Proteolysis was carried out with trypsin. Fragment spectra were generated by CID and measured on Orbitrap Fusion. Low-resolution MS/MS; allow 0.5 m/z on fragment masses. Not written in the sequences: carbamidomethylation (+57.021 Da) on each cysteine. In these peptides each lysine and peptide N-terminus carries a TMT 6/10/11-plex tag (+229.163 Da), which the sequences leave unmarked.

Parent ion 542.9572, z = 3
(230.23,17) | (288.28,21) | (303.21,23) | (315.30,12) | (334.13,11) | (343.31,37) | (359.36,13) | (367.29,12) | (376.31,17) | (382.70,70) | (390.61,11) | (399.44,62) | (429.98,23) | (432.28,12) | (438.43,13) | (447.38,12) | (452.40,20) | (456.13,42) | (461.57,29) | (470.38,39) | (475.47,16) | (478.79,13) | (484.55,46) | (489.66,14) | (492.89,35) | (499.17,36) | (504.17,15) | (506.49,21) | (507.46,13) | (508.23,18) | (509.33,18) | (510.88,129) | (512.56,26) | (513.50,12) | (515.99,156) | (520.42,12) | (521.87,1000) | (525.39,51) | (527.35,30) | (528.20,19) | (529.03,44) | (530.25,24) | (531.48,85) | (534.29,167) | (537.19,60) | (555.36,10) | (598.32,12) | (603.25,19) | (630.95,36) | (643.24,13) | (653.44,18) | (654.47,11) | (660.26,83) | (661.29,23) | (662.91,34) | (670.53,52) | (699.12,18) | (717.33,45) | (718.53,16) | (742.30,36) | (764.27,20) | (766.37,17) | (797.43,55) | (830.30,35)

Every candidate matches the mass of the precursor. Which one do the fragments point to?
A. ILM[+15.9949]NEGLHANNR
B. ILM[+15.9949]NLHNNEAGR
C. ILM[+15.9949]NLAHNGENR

Which one? B, ILM[+15.9949]NLHNNEAGR.

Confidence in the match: very strong, 99%
Fragment matches: 303.21: y3, 343.31: b1, 660.26: y6, 661.29: y6 M+1, 662.91: b9++, 717.33: b4, 718.53: b4 M+1, 797.43: y7, 830.30: b5